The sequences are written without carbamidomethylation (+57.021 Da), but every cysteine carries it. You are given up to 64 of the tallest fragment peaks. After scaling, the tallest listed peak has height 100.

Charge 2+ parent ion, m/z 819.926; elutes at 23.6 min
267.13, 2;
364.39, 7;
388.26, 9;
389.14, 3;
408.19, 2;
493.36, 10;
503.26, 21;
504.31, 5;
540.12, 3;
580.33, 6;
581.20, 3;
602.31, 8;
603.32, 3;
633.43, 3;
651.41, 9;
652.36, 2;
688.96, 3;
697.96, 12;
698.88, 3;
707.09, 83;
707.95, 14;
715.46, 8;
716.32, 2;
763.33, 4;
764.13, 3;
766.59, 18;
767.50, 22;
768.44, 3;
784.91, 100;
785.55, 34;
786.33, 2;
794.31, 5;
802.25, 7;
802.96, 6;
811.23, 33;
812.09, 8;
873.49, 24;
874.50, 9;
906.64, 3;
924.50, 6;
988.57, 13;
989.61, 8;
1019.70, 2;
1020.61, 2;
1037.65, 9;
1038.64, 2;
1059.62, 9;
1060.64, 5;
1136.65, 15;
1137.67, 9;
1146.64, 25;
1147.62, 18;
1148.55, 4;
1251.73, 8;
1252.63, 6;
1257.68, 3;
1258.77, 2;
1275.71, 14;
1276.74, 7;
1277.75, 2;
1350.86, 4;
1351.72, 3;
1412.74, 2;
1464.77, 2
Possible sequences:
- LLHESADGTLVDVNR, 99%
Molecular formula: C69H115N21O25
Calculated monoisotopic mass: 1637.8373 Da
Bond coverage: 12 of 14
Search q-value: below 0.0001
Precursor neutral mass: 1637.837 Da
Order taken from the database: G8-T9
Assignments:
- y3 +VNR, 388.26
- y4 +D, 503.26
- y5 +V, 602.31
- y6 +L, 715.46
- y8 +GT, 873.49
- y9 +D, 988.57
- y10 +A, 1059.62
- y11 +S, 1146.64
- y12 +E, 1275.71
- y13 +H, 1412.74
- y13^2+, 707.09
- b3 +LLH, 364.39
- b4 +E, 493.36
- b5 +S, 580.33
- b6 +A, 651.41
- b7 +D, 766.59
- b9 +GT, 924.50
- b10 +L, 1037.65
- b11 +V, 1136.65
- b12 +D, 1251.73
- b13 +V, 1350.86
- b14 +N, 1464.77
- y12-H2O, 1257.68
- y13-H2O^2+, 697.96
- b6-H2O, 633.43
- b9-H2O, 906.64
- b10-H2O, 1019.70
- prec-H2O^2+, 811.23
- y3 13C, 389.14
- y4 13C, 504.31
- b5 13C, 581.20
- y5 13C, 603.32
- b6 13C, 652.36
- y6 13C, 716.32
- y8 13C, 874.50
- y9 13C, 989.61
- b10 13C, 1038.64
- y10 13C, 1060.64
- b11 13C, 1137.67
- y11 13C, 1147.62
- b12 13C, 1252.63
- y12-H2O 13C, 1258.77
- y12 13C, 1276.74
- b13 13C, 1351.72

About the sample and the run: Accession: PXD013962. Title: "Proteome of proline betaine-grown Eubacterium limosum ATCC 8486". The sample under study is from Eubacterium limosum. The sample: strain: ATCC 8486; material: cells; medium: defined medium with 50 mM proline betaine; treatment: growth substrate proline betaine. Digestion: trypsin. The peptides were measured on Orbitrap Fusion. Low-resolution MS/MS; allow 0.5 m/z on fragment masses.